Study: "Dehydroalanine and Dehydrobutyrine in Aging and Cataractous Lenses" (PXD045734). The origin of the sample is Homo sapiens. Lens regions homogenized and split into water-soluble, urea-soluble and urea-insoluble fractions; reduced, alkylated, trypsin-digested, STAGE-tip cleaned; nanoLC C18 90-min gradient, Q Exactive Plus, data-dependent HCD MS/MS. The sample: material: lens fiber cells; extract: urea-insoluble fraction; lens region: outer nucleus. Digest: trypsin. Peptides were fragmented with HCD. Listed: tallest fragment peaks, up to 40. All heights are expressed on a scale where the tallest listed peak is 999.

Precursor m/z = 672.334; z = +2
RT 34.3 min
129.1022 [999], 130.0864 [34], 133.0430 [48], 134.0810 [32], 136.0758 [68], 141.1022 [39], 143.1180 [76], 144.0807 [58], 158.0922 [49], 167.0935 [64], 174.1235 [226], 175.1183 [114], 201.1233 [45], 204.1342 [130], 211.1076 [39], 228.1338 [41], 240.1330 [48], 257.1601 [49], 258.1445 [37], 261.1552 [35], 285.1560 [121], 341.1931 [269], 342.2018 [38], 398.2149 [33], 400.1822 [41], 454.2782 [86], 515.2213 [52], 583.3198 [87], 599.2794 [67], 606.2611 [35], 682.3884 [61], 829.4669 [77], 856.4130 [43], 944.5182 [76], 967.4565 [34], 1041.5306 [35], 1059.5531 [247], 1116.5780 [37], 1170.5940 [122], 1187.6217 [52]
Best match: [Carbamidomethyl]-VQDDFVEIHGK, probability 60% or VQD[Carbamidomethyl]DFVEIHGK, probability 15% or other, probability 25%
Same sequence; the site is what is uncertain.
Neutral mass: 1342.653 Da
Annotation, taking the likeliest candidate: a_1 129.1022 | y_1-NH3 130.0864 | y_2 204.1342 | a_2 257.1601 | b_2 285.1560 | y_3 341.1931 | internal VEI 342.2018 | b_3 400.1822 | y_4 454.2782 | y_5 583.3198 | b_10²⁺ 599.2794 | y_6 682.3884